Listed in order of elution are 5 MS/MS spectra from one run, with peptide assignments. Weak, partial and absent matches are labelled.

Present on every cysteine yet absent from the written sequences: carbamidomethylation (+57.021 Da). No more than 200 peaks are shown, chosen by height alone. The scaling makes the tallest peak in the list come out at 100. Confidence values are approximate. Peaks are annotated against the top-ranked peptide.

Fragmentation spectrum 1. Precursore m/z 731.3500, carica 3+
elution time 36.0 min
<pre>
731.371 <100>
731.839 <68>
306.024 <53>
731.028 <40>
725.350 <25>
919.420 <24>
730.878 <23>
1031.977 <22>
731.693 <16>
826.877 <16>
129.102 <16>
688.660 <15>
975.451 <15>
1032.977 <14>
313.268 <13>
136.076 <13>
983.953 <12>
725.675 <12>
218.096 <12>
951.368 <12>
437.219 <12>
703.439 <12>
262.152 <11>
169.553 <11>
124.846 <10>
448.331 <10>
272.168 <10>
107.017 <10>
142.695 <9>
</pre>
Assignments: 262.152 is y2, 826.877 is y14++, 919.420 is y16++, 1031.977 is y18++, 725.350 is b7, 975.451 is b9, 136.076 is Y immonium
First choice: KPQNAADSYSWVPERAESR as its M+1 isotope
Certainty: probable
Also possible: none close
Calculated monoisotopic mass: 2190.0454 Da
Share of listed intensity explained: 20%

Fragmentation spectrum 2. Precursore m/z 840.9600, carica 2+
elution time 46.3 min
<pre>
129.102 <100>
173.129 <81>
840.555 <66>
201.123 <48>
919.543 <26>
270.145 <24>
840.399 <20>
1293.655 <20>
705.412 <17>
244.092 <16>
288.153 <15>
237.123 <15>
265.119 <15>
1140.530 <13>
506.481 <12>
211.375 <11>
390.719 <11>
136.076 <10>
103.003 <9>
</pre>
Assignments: 705.412 is y6, 919.543 is y8, 201.123 is b2, 288.153 is b3, 129.102 is y1-H2O, 270.145 is b3-H2O, 173.129 is a2, 244.092 is NE internal
First choice: SLSVNEMTLSTLKEK as its M+1 isotope
Certainty: probable
Also possible: none close
Calculated monoisotopic mass: 1678.8811 Da
Share of listed intensity explained: 62%

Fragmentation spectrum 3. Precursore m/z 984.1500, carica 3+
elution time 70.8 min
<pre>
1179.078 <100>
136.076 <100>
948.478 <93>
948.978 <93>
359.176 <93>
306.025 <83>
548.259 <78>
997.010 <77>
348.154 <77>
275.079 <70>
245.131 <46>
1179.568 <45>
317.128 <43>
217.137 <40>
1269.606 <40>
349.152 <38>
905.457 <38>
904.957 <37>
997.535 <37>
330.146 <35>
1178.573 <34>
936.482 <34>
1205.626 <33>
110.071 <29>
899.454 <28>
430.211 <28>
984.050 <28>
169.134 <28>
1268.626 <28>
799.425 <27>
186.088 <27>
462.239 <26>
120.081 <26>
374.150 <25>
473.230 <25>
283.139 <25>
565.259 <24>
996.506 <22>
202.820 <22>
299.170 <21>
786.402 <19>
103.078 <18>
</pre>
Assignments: 565.259 is y4, 1268.626 is y11, 904.957 is y16++, 948.478 is y17++, 1178.573 is y21++, 245.131 is b2, 359.176 is b3, 430.211 is b4, 473.230 is y8-H2O++, 996.506 is y18-NH3++, 217.137 is a2, 317.128 is MNA internal, 330.146 is YPS-H2O internal, 348.154 is YPS internal, 349.152 is NAY internal, 110.071 is H immonium, 136.076 is Y immonium, 905.457 is y16++ iso1, 948.978 is y17++ iso1, 997.010 is y18-NH3++ iso1, 1179.078 is y21++ iso1
First choice: LMNAYPSYISPIGCLPAHLLGDM(ox)WGR as its M+2 isotope
Certainty: likely
Also possible: LMNAYPSYISPIGCLPAHLLGDMW(ox)GR as its M+2 isotope (unlikely)
Same sequence; the site is what is uncertain.

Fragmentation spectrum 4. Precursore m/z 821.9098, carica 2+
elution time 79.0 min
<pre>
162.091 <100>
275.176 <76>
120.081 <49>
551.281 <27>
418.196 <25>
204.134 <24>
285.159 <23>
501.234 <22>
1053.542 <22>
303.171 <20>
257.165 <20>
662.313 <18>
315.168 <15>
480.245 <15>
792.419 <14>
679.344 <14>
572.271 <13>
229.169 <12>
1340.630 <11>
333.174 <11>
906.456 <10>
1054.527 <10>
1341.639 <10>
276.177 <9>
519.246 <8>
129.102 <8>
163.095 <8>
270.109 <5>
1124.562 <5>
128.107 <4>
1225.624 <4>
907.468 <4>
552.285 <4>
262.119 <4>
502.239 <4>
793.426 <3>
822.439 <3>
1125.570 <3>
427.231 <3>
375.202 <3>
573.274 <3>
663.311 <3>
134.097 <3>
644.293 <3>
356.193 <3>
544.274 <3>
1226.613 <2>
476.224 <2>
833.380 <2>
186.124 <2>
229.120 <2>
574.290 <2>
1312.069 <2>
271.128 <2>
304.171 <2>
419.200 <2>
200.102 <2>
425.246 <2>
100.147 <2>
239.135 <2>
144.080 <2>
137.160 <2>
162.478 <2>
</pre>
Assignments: 204.134 is y2, 333.174 is y3, 480.245 is y4, 551.281 is y5, 679.344 is y6, 792.419 is y7, 906.456 is y8, 1053.542 is y9, 1124.562 is y10, 1225.624 is y11, 1340.630 is y12, 303.171 is b2, 418.196 is b3, 519.246 is b4, 129.102 is y1-H2O, 186.124 is y2-H2O, 315.168 is y3-H2O, 662.313 is y6-NH3, 285.159 is b2-H2O, 501.234 is b4-H2O, 572.271 is b5-H2O, 833.380 is b7-H2O, 162.091 is a1, 275.176 is a2, 200.102 is QA internal, 262.119 is FN internal, 356.193 is NLQ internal, 375.202 is FNL internal, 427.231 is NLQA internal, 120.081 is F immonium, 163.095 is a1 iso1, 276.177 is a2 iso1, 304.171 is b2 iso1, 419.200 is b3 iso1, 502.239 is b4-H2O iso1, 552.285 is y5 iso1, 573.274 is b5-H2O iso1, 663.311 is y6-NH3 iso1, 793.426 is y7 iso1, 1125.570 is y10 iso1, 1341.639 is y12 iso1
First choice: (ac)-FLDTAFNLQAFEGK
Certainty: probable
Also possible: none close
Calculated monoisotopic mass: 1641.8039 Da
Error: +0.7 ppm
Share of listed intensity explained: 87%

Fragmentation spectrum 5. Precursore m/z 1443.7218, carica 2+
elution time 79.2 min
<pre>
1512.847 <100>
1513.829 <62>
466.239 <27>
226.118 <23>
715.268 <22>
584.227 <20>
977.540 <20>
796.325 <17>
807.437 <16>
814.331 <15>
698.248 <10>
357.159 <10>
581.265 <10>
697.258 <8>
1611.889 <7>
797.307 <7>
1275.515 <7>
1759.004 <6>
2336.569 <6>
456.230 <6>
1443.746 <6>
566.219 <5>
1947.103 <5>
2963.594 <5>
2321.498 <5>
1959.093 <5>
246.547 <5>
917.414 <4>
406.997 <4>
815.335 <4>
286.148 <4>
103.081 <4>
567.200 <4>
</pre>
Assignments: 466.239 is y3, 581.265 is y4, 807.437 is y6, 977.540 is y8, 1512.847 is y13, 1611.889 is y14, 1759.004 is y15, 584.227 is b5, 715.268 is b6, 814.331 is b7, 1275.515 is b11, 286.148 is y2-NH3, 566.219 is b5-H2O, 567.200 is b5-NH3, 697.258 is b6-H2O, 698.248 is b6-NH3, 796.325 is b7-H2O, 797.307 is b7-NH3, 226.118 is PQ internal, 357.159 is PQM internal, 815.335 is b7 iso1
First choice: (ac)-SNDPQMVAENFVPPLLDAVLIDYQR
Certainty: unlikely
Also possible: none close

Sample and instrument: The sample was obtained from Homo sapiens. Experimental condition: run type: fraction series; material: kidney cortex biopsy, pooled; fraction: gel slice 07. Cleaved with trypsin. Mass spectrometer: Q Exactive HF.